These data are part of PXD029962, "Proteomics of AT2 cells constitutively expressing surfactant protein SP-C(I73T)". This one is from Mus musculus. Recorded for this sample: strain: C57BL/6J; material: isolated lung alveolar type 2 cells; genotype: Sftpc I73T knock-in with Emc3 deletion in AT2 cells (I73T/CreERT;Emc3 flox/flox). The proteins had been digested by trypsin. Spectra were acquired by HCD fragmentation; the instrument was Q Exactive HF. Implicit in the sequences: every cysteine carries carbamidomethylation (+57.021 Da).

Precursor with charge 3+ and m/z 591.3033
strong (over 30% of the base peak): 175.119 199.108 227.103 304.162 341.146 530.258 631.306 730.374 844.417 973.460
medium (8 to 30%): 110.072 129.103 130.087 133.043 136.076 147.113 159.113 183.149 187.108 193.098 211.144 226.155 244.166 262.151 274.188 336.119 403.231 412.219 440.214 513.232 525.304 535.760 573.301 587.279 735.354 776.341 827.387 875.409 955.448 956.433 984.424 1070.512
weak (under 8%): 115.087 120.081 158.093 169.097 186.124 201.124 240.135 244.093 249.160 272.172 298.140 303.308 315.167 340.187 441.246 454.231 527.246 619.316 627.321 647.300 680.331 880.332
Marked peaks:
y1 +R	175.12
y2 +V	274.19
y3 +E	403.23
y5 +ED	647.30
y6 +E	776.34
y7 +V	875.41
b2 +VS	187.11
y1-NH3	158.09
y14-NH3(2+)	735.35
b2-H2O	169.10
b5-NH3	454.23
a2	159.11
Best candidate: VSVQGGSGPKVEEDEVR (confidence 90%)
Mods: none
Elemental formula: C73H122N22O29
Monoisotopic mass: 1770.8748 Da
Share of listed intensity explained: 16%
Cleavages seen: 7 of 16
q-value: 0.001
Protein: Diacylglycerol O-acyltransferase 1 (Dgat1, Q9Z2A7)
Observed mass: 1770.888 Da
Residues the ladder does not order: V1-S2, V3-K10, E13-D14